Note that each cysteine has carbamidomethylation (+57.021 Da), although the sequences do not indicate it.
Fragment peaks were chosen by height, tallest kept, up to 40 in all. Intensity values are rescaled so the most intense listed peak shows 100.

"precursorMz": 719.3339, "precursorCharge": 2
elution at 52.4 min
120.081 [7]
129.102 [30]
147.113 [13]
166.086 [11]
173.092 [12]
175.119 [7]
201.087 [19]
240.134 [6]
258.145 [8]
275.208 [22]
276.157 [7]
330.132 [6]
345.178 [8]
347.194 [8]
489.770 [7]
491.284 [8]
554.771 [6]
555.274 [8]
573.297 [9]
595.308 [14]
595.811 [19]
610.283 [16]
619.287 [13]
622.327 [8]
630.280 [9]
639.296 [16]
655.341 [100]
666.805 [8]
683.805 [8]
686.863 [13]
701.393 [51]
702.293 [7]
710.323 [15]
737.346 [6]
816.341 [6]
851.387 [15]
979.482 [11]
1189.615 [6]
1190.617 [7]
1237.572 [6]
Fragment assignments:
| m/z | ion |
|---|---|
| 120.08 | imm(F) |
| 129.10 | y1-H2O |
| 147.11 | y1 |
| 173.09 | a2 |
| 201.09 | b2 |
| 258.15 | y2-H2O |
| 276.16 | y2 |
| 330.13 | b3 |
| 347.19 | y3 |
| 554.77 | y10^2 |
| 555.27 | y10^2 isotope |
| 610.28 | y11-H2O^2 |
| 619.29 | y11^2 |
| 622.33 | y6 |
| 683.81 | y12^2 |
| 710.32 | precursor-H2O^2 |
| 737.35 | y7 |
| 816.34 | b7 |
| 851.39 | y8 |
| 979.48 | y9 |
| 1237.57 | y11 |
Peptide: AEEEKNDAGFAEK
Reliability: highly likely
Calculated monoisotopic mass: 1436.6420 Da; Precursor error: +7.9 ppm; Share of listed intensity explained: 41%; Bonds covered: 10 of 12

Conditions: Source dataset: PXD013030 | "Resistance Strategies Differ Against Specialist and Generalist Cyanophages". Conditions of this sample: organism: Synechococcus; treatment: cyanophage infection. Protease for the digest: trypsin. Spectra were acquired by HCD fragmentation; the instrument was Q Exactive.